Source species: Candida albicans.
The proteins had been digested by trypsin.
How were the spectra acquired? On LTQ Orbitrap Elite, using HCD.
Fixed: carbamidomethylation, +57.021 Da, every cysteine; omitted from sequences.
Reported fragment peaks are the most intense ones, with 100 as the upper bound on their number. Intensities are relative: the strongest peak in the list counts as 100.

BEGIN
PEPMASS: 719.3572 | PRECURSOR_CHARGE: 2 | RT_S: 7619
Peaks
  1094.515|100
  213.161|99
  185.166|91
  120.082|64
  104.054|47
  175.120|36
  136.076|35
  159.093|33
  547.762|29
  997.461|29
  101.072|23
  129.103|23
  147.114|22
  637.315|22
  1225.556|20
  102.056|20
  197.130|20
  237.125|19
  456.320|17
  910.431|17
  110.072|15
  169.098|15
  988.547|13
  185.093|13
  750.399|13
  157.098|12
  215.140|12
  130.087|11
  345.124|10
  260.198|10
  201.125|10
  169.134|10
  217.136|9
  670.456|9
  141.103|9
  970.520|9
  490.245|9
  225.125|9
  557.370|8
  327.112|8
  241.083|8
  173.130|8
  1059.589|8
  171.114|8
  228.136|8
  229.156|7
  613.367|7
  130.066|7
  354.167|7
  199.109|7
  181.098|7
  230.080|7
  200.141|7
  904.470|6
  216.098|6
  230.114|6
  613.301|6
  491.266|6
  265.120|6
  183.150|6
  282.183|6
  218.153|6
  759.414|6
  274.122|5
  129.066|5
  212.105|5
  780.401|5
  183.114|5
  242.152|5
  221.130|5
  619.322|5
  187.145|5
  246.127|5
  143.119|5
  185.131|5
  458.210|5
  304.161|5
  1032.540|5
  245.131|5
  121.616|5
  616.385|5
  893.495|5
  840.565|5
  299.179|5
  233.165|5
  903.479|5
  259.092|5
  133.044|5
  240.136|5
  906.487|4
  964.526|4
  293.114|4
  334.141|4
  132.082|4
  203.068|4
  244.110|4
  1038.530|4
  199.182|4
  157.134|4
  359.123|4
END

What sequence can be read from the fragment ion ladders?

The precursor at m/z 719.3572 with charge 2+ has a neutral mass of 1436.700 Da.

With water plus a proton (19.018) as the starting point, the y ladder from the C-terminus reads:
y1 175.120: +156.102 = R
y2 304.161: +129.041 = E
y3 490.245: +186.084 = W
y4 637.315: +147.070 = F
y5 750.399: +113.084 = L/I
y6 910.431: +160.032 = C(+57.02)
y7 997.461: +87.030 = S
y8 1094.515: +97.054 = P
y9 1225.556: +131.041 = M
Delta mass, final y ion to intact peptide (MH+): 212.15 = a mass that would fit L/I + V

Sequence with mass gaps: [gap 212.15]MPSCLFWER. Mass does not tell L from I, so L stands for either.

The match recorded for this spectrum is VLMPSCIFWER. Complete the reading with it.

VL accounts for the 212.15 gap (calc. 212.152).
The peptide's calculated mass is 1436.694 Da.

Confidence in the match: very strong
Fragment assignments:
175.120  y1
304.161  y2
490.245  y3
637.315  y4
750.399  y5
910.431  y6
997.461  y7
1094.515  y8
547.762  y8²⁺
1225.556  y9
213.161  b2
185.166  a2
157.098  PS-CO internal
185.093  PS internal
217.136  LM-CO internal
245.131  LM internal
246.127  CI-CO internal
274.122  CI internal
327.112  PSC-H2O internal
345.124  PSC internal
458.210  PSCI internal
102.056  immonium E
104.054  immonium M
120.082  immonium F
133.044  immonium C(cam)
159.093  immonium W